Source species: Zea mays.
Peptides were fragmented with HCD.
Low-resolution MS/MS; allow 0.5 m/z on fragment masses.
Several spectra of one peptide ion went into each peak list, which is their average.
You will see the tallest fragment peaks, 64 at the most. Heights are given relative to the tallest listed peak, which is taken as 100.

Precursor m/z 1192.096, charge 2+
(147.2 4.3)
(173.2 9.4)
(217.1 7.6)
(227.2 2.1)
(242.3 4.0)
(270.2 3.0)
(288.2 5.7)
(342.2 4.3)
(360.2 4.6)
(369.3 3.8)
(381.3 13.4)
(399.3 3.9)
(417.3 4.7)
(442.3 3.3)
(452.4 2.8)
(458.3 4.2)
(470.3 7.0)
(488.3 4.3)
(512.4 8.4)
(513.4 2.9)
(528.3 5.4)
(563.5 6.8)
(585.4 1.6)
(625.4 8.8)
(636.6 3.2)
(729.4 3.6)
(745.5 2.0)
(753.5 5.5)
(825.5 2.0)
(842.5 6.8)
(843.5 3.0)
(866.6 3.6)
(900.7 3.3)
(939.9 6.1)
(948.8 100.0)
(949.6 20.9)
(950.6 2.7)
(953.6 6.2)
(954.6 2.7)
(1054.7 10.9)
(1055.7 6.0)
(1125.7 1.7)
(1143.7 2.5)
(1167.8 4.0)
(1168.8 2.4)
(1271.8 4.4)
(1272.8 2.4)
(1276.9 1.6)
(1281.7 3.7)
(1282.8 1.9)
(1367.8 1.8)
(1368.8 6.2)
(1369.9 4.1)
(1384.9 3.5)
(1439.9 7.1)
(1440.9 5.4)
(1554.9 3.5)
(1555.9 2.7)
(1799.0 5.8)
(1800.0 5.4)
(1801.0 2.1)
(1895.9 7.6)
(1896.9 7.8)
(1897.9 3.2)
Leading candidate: TVTDAPPFDASNITSLQLMFSK (near certain, 99%)
Mods: none
Elemental formula: C106H167N25O35S
Share of listed intensity explained: 70%
Backbone bonds with an ion: 16 of 21
Order taken from the database: T1-D4, P7-F8, F20-S21
Identified fragments: 147.2 = y1; 173.2 = a2; 217.1 = y2-17; 381.3 = y3; 399.3 = b4-18; 417.3 = b4; 470.3 = b5-18; 488.3 = b5; 512.4 = y4; 513.4 = y4 13C; 585.4 = b6; 625.4 = y5; 753.5 = y6; 842.5 = y15-18^2; 866.6 = y7; 948.8 = y17^2; 953.6 = y8; 954.6 = y8 13C; 1054.7 = y9; 1055.7 = y9 13C; 1167.8 = y10; 1168.8 = y10 13C; 1281.7 = y11; 1282.8 = y11 13C; 1368.8 = y12; 1369.9 = y12 13C; 1439.9 = y13; 1440.9 = y13 13C; 1554.9 = y14; 1555.9 = y14 13C; 1799.0 = y16; 1800.0 = y16 13C; 1895.9 = y17; 1896.9 = y17 13C